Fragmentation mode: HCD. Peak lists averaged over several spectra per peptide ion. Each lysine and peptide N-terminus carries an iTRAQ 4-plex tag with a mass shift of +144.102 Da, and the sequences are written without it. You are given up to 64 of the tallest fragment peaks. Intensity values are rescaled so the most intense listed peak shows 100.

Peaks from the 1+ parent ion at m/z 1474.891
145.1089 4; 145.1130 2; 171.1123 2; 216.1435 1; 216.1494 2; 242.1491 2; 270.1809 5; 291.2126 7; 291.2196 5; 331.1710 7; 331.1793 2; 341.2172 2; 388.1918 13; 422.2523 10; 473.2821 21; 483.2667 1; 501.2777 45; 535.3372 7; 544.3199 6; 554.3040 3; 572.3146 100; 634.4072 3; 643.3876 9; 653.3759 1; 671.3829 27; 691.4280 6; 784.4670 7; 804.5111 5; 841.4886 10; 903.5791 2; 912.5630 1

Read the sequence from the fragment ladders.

The precursor has m/z 1474.891 and charge 1+, which gives a neutral mass of 1473.884 Da.

y ladder, starting at 19.018 for water plus a proton, read from the C-terminus:
y1 291.2126: +272.1948 = K(+144.10)
y2 422.2523: +131.0397 = M
y3 535.3372: +113.0849 = L/I
y4 634.4072: +99.0700 = V
y5 691.4280: +57.0208 = G
y6 804.5111: +113.0831 = L/I
y7 903.5791: +99.0680 = V
From the final y ion to the whole peptide (MH+): 571.31 = a gap, not read here

Start at 1.007 (a proton) and follow the b series from the N-terminus:
b ion 331.1710: +330.1637 = possibly W, or A + D, or E + G, after taking off the terminal +144.10 (order not shown)
b ion 388.1918: +57.0208 = G
b ion 501.2777: +113.0859 = L/I
b ion 572.3146: +71.0369 = A
b ion 671.3829: +99.0683 = V
b ion 784.4670: +113.0841 = L/I
b ion 841.4886: +57.0216 = G

These steps get as far as {330.1637}GLAVLGVLMK, leaving the gaps open. L = Leu or Ile.

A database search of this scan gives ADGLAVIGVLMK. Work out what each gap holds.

330.1637 = [iTRAQ4plex]-AD (calculated 330.166)
The peptide's calculated mass is 1473.883 Da.

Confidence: almost certain
Labelled peaks:
145.1089 cleaved tag
171.1123 GL internal
242.1491 GLA internal
270.1809 VIG internal
291.2126 y1
331.1710 b2
341.2172 GLAV internal
388.1918 b3
422.2523 y2
473.2821 a4
501.2777 b4
535.3372 y3
544.3199 a5
572.3146 b5
634.4072 y4
643.3876 a6
653.3759 b6-H2O
671.3829 b6
691.4280 y5
784.4670 b7
804.5111 y6
841.4886 b8
903.5791 y7